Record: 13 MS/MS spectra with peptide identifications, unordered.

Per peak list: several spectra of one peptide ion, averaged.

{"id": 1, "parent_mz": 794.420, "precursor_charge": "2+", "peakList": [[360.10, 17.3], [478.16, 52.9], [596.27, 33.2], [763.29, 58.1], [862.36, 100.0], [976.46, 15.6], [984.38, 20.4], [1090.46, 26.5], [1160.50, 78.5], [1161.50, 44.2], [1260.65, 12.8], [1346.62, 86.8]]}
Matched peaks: 478.16 y4, 596.27 b6-NH3, 763.29 y7, 862.36 y8, 1160.50 y11, 1161.50 y11 iso1, 1346.62 y13
Interpretation: IQSVANIVLGDSSER - 90%
Calculated monoisotopic mass: 1586.8264 Da
Bonds covered: 5 of 14

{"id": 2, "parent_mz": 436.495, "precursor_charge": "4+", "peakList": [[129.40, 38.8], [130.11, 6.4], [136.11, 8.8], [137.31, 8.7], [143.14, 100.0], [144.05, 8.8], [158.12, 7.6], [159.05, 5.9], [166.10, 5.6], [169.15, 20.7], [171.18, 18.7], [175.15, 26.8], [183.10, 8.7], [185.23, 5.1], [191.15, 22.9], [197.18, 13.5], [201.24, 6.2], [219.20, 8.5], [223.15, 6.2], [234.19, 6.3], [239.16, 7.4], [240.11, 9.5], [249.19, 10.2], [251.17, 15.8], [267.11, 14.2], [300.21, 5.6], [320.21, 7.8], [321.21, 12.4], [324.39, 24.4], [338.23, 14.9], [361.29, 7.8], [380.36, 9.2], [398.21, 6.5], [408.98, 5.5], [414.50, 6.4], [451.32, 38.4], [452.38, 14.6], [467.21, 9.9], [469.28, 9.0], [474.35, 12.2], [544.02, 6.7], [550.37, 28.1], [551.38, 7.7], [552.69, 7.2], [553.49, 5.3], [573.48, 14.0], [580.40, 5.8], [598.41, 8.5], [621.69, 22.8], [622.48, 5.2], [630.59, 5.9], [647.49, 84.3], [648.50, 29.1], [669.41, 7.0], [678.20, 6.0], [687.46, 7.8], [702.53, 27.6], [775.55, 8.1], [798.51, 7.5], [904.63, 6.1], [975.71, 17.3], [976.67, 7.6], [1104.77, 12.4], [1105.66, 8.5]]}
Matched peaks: 136.11 immonium Y, 143.14 a2, 158.12 y1-NH3, 171.18 b2, 175.15 y1, 321.21 y2-NH3, 324.39 y5++, 338.23 y2, 361.29 a4, 451.32 y3, 452.38 y3 iso1, 474.35 a5, 544.02 y9-H2O++, 550.37 y4, 551.38 y4 iso1, 621.69 y10++, 647.49 y5, 648.50 y5 iso1, 678.20 y11++, 775.55 y6, 904.63 y7, 975.71 y8, 976.67 y8 iso1, 1104.77 y9, 1105.66 y9 iso1
Interpretation: GLAFLHEAEKPVIYR - 99%
Calculated monoisotopic mass: 1741.9515 Da
Bonds covered: 12 of 14

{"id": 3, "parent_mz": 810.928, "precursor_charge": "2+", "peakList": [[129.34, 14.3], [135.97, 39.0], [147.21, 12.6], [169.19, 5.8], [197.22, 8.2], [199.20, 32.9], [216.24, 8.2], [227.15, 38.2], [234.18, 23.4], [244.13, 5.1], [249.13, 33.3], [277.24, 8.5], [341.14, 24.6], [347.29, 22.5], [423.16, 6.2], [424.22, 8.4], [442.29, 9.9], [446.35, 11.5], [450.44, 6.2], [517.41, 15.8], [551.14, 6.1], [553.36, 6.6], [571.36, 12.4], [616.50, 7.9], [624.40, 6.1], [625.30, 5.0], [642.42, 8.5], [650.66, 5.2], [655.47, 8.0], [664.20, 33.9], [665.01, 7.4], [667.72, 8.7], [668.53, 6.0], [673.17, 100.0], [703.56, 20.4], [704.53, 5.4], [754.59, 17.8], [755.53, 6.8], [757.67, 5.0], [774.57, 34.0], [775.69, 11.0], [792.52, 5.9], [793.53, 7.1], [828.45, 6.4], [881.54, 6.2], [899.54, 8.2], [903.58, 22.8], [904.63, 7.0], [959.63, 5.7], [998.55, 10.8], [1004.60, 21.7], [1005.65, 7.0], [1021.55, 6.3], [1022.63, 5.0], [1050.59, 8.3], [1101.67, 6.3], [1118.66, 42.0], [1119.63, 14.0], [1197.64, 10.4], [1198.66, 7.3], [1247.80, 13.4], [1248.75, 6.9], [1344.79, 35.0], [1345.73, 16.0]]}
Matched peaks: 135.97 immonium Y, 147.21 y1, 216.24 y2-H2O, 234.18 y2, 249.13 a2, 277.24 b2, 347.29 y3, 446.35 y4, 517.41 y5, 616.50 y6, 624.40 y12++, 673.17 y13++, 703.56 y7, 704.53 y7 iso1, 754.59 y14++, 774.57 y8, 775.69 y8 iso1, 903.58 y9, 904.63 y9 iso1, 1004.60 y10, 1101.67 y11-NH3, 1118.66 y11, 1119.63 y11 iso1, 1247.80 y12, 1248.75 y12 iso1, 1344.79 y13, 1345.73 y13 iso1
Interpretation: IYPENTEASVAVLSK - 99%
Calculated monoisotopic mass: 1619.8407 Da
Bonds covered: 14 of 14

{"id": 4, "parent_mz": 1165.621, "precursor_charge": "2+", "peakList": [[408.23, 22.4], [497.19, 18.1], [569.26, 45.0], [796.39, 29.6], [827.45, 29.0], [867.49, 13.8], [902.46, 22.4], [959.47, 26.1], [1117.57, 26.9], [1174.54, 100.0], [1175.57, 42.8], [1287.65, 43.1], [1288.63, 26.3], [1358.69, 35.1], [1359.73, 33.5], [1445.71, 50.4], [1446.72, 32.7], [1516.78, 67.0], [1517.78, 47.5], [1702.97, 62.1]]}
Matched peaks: 569.26 y5, 796.39 b9-H2O, 867.49 b10-H2O, 902.46 y8, 959.47 y9, 1117.57 y11, 1174.54 y12, 1175.57 y12 iso1, 1287.65 y13, 1288.63 y13 iso1, 1358.69 y14, 1359.73 y14 iso1, 1445.71 y15, 1446.72 y15 iso1, 1516.78 y16, 1517.78 y16 iso1, 1702.97 y18
Interpretation: GSIVSLASVASAIGGTGPHVYTASK - 90%
Calculated monoisotopic mass: 2329.2278 Da
Bonds covered: 10 of 24

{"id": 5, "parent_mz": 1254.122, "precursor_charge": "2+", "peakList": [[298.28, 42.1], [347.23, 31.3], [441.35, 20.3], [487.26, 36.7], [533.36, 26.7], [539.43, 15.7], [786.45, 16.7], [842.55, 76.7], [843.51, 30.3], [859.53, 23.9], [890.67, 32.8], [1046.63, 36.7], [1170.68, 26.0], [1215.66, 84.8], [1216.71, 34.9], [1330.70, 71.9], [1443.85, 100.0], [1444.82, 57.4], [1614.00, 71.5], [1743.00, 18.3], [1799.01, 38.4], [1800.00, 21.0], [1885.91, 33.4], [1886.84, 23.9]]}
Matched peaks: 347.23 y3, 533.36 b6-H2O, 539.43 y5-H2O, 842.55 y8, 843.51 y8 iso1, 1046.63 b13-H2O, 1215.66 y12, 1216.71 y12 iso1, 1330.70 y13, 1443.85 y14, 1444.82 y14 iso1, 1614.00 y16, 1799.01 y19, 1800.00 y19 iso1, 1885.91 y20, 1886.84 y20 iso1
Interpretation: GSGVSYASGGAGILDSTNAGNNIPLSK - 90%
Calculated monoisotopic mass: 2506.2300 Da
Bonds covered: 8 of 26

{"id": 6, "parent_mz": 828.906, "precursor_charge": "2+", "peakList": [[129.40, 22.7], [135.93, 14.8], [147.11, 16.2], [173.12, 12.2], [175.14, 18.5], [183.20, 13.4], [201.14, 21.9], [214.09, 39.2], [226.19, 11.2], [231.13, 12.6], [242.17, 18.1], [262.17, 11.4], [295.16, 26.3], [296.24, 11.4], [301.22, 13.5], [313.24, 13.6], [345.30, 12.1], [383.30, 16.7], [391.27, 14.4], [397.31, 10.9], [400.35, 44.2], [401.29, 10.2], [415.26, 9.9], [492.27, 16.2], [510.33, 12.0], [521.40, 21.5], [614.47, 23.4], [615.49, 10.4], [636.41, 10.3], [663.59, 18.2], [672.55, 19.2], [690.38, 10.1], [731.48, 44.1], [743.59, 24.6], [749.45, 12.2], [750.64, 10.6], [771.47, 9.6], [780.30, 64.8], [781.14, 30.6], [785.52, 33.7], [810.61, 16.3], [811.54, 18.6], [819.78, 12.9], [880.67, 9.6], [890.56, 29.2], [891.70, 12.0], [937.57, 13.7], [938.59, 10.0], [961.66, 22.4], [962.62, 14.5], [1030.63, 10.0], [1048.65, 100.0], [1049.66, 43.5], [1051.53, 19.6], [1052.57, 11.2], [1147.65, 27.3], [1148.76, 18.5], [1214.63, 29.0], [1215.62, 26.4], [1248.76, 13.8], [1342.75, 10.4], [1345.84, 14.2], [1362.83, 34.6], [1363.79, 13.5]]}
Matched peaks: 175.14 y1, 295.16 b2, 383.30 y3-NH3, 391.27 b3-H2O, 400.35 y3, 401.29 y3 iso1, 492.27 b4-H2O, 510.33 b4, 614.47 y5, 615.49 y5 iso1, 743.59 y6, 749.45 b7-H2O, 890.56 y7, 891.70 y7 iso1, 961.66 y8, 962.62 y8 iso1, 1030.63 y9-H2O, 1048.65 y9, 1049.66 y9 iso1, 1147.65 y10, 1148.76 y10 iso1, 1248.76 y11, 1362.83 y12, 1363.79 y12 iso1
Interpretation: FM[Oxidation]NTVSAFETLPQR - 99%
Calculated monoisotopic mass: 1655.7977 Da
Bonds covered: 10 of 13

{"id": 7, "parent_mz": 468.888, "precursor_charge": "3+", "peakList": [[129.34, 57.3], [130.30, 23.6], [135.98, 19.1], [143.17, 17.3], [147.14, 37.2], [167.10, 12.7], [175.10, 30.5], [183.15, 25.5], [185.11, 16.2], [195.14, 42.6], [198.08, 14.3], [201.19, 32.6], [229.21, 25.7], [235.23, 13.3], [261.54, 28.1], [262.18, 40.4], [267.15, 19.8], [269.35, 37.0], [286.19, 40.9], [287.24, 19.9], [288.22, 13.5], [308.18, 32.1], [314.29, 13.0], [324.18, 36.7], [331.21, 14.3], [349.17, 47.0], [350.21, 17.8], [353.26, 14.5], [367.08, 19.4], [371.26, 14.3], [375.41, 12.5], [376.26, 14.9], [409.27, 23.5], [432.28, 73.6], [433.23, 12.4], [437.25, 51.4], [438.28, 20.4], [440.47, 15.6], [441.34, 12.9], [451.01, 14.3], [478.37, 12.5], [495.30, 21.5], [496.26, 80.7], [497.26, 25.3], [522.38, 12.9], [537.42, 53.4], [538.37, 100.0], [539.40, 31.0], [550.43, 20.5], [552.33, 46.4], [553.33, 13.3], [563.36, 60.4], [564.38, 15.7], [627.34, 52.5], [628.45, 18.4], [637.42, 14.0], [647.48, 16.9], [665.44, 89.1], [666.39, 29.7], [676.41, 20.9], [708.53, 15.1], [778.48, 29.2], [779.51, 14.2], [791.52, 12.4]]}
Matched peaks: 143.17 a2, 147.14 y1, 175.10 y3++, 262.18 y2, 308.18 b3, 314.29 y5++, 331.21 y3-H2O, 349.17 y3, 409.27 a4, 437.25 b4, 438.28 b4 iso1, 496.26 y4, 497.26 y4 iso1, 522.38 a5, 550.43 b5, 627.34 y5, 628.45 y5 iso1, 665.44 b6, 666.39 b6 iso1, 778.48 b7, 779.51 b7 iso1
Interpretation: IGHEIDLMM[Oxidation]SDK - 95%; IGHEIDLM[Oxidation]MSDK - 5%
Calculated monoisotopic mass: 1403.6425 Da
Bonds covered: 9 of 11

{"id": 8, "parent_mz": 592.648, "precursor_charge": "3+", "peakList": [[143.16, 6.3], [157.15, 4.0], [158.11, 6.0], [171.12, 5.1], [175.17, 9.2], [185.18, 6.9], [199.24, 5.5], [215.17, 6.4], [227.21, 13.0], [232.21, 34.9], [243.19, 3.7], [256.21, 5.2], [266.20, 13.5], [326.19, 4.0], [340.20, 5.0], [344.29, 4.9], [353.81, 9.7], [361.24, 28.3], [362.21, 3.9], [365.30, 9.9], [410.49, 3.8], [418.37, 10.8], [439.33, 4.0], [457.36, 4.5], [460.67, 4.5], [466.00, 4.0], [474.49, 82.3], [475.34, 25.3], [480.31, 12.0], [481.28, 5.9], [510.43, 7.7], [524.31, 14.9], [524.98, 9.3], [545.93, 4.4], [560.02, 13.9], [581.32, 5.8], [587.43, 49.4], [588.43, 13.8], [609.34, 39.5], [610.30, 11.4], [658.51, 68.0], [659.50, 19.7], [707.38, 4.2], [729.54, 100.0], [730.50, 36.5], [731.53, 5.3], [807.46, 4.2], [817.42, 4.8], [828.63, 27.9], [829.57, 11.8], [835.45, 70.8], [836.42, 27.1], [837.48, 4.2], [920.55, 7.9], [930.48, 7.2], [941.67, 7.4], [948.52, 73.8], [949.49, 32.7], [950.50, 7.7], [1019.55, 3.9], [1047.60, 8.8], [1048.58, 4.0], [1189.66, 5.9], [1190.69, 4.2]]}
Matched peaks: 157.15 y1-H2O, 158.11 y1-NH3, 175.17 y1, 215.17 y2-NH3, 232.21 y2, 266.20 b3, 344.29 y3-NH3, 353.81 b7++, 361.24 y3, 362.21 y3 iso1, 365.30 b4, 418.37 b8++, 457.36 y4-NH3, 474.49 y4, 475.34 y4 iso1, 480.31 b5, 524.31 b10++, 560.02 b11++, 581.32 a6, 587.43 y5, 588.43 y5 iso1, 609.34 b6, 610.30 b6 iso1, 658.51 y6, 659.50 y6 iso1, 729.54 y7, 730.50 y7 iso1, 817.42 b8-H2O, 828.63 y8, 829.57 y8 iso1, 835.45 b8, 836.42 b8 iso1, 930.48 b9-H2O, 941.67 y9, 948.52 b9, 949.49 b9 iso1, 1047.60 b10, 1048.58 b10 iso1, 1189.66 b12, 1190.69 b12 iso1
Interpretation: GAHVDEPELVAALLEGR - 99%
Calculated monoisotopic mass: 1774.9214 Da
Bonds covered: 14 of 16

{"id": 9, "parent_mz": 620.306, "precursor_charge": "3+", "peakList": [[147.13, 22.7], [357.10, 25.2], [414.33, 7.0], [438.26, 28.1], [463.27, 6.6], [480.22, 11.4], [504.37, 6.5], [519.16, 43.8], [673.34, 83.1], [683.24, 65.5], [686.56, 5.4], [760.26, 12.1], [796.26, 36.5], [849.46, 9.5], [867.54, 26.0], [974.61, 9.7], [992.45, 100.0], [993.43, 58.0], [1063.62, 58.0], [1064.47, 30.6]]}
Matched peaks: 414.33 y4-H2O, 438.26 b4, 673.34 y6, 683.24 b7, 796.26 b8, 849.46 b9-H2O, 867.54 b9, 974.61 y9-H2O, 992.45 y9, 993.43 y9 iso1, 1063.62 y10, 1064.47 y10 iso1
Interpretation: HGENASSLAGFDIQTVGR - 90%
Calculated monoisotopic mass: 1857.8969 Da
Bonds covered: 5 of 17

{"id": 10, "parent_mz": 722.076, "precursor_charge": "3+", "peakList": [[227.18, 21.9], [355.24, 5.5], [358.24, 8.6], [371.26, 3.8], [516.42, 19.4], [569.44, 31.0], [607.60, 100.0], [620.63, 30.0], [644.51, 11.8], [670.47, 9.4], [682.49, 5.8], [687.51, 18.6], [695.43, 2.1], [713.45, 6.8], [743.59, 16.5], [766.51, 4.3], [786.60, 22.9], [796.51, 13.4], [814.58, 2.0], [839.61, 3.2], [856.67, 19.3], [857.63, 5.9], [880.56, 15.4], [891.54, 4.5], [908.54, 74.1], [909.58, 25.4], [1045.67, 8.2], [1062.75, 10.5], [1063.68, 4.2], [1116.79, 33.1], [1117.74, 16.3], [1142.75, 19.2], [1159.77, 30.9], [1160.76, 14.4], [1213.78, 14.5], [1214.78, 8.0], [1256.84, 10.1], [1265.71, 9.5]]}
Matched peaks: 355.24 b3-H2O, 516.42 y4, 569.44 b5, 644.51 y5, 743.59 y6, 880.56 a8, 891.54 b8-NH3, 908.54 b8, 909.58 b8 iso1, 1045.67 y8-NH3, 1062.75 y8, 1063.68 y8 iso1, 1142.75 y9-NH3, 1159.77 y9, 1160.76 y9 iso1, 1256.84 y10, 1265.71 b11
Interpretation: KEDPVPELPPYRVKDLLR - 90%
Calculated monoisotopic mass: 2163.2052 Da
Bonds covered: 8 of 17

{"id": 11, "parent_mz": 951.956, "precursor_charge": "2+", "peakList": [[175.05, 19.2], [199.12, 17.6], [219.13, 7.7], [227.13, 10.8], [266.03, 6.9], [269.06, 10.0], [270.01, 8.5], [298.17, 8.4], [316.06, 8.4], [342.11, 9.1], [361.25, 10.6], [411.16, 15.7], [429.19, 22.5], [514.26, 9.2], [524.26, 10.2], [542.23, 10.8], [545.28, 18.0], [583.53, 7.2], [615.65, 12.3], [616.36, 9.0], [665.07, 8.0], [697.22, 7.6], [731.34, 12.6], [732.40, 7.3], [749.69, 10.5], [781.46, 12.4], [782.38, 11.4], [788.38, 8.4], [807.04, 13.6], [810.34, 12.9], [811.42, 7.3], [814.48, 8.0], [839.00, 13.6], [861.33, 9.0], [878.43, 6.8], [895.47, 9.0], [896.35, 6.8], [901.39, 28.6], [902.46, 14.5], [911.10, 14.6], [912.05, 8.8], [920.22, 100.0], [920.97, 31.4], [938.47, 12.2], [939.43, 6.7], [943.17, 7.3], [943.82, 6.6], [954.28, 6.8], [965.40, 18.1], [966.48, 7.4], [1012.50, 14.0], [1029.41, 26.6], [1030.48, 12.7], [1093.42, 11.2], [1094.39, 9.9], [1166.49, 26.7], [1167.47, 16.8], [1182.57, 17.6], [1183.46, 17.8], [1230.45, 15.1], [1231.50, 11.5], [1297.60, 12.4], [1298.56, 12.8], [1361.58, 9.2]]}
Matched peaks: 175.05 y1, 199.12 a2, 227.13 b2, 342.11 b3, 411.16 b4-H2O, 429.19 b4, 514.26 a5, 524.26 b5-H2O, 542.23 b5, 545.28 y5, 731.34 y7, 732.40 y7 iso1, 781.46 y14++, 810.34 b7, 811.42 b7 iso1, 839.00 y15++, 861.33 y8-NH3, 878.43 y8, 895.47 y16++, 938.47 b8, 939.43 b8 iso1, 965.40 y9, 966.48 y9 iso1, 1093.42 y10, 1230.45 y11, 1231.50 y11 iso1, 1361.58 y12
Interpretation: IIDSLMHQSM[Oxidation]GEGALER - 99%
Calculated monoisotopic mass: 1901.8975 Da
Bonds covered: 12 of 16

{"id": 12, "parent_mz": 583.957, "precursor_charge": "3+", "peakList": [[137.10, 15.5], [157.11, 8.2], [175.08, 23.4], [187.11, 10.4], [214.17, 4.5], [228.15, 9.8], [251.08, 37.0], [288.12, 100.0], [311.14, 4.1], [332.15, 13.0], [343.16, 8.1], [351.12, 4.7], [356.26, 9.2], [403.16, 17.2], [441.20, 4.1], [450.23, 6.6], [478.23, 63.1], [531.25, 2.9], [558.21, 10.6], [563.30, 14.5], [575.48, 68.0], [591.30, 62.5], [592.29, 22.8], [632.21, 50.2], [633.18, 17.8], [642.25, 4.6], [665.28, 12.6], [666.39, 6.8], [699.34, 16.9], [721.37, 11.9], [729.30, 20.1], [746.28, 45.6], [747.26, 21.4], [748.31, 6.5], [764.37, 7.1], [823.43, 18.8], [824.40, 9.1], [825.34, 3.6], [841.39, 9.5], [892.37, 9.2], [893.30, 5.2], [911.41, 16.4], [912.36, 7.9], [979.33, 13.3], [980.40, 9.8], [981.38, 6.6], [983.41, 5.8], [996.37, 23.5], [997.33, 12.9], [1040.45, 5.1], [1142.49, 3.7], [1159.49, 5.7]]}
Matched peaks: 157.11 y1-H2O, 175.08 y1, 251.08 b2, 288.12 y2, 332.15 b3-H2O, 403.16 y3, 450.23 a4, 478.23 b4, 558.21 y5-NH3, 563.30 a5, 591.30 b5, 592.29 b5 iso1, 632.21 y6, 633.18 y6 iso1, 665.28 b12-H2O++, 729.30 y7-NH3, 746.28 y7, 747.26 y7 iso1, 823.43 b7-H2O, 824.40 b7-H2O iso1, 841.39 b7, 979.33 y9-NH3, 980.40 y9-NH3 iso1, 996.37 y9, 997.33 y9 iso1, 1142.49 y10-NH3, 1159.49 y10
Interpretation: HIVQIYSYNGGDDIR - 99%
Calculated monoisotopic mass: 1748.8482 Da
Bonds covered: 10 of 14

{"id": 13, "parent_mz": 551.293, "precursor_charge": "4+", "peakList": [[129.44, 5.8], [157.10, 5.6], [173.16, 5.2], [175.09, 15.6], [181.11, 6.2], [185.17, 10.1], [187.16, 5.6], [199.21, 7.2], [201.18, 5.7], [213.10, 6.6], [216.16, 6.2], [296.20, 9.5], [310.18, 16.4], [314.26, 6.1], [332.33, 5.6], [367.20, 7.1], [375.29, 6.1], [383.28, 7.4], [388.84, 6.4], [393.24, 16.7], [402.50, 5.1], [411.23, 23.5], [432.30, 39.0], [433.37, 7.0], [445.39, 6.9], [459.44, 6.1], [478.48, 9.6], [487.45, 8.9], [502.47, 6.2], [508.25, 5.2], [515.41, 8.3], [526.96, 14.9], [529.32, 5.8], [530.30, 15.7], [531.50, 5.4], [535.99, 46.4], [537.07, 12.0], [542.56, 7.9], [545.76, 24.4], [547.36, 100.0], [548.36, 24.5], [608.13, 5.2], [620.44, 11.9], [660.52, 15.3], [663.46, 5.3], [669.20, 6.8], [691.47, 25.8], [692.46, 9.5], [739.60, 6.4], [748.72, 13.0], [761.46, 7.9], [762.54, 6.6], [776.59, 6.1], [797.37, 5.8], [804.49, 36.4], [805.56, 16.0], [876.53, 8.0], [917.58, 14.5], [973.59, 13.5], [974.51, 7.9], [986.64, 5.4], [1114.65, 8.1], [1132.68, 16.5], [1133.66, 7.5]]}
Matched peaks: 157.10 y1-H2O, 175.09 y1, 375.29 y3, 432.30 y4, 433.37 y4 iso1, 459.44 b10++, 487.45 y9++, 529.32 y5-H2O, 530.30 y5-NH3, 535.99 y10++, 547.36 y5, 548.36 y5 iso1, 620.44 b7, 660.52 y6, 663.46 a8, 761.46 y7, 804.49 b9, 805.56 b9 iso1, 876.53 y8, 917.58 b10, 973.59 y9, 974.51 y9 iso1, 986.64 b11-H2O, 1114.65 b12-H2O, 1132.68 b12, 1133.66 b12 iso1
Interpretation: GGGPTHLAILSQPPDTIN[Deamidated]GSIR - 99%
Calculated monoisotopic mass: 2201.1440 Da
Bonds covered: 12 of 21

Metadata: The specimen is from Zea mays. Peptide fragmentation: HCD. Expect fragment mass errors of up to 0.5 m/z.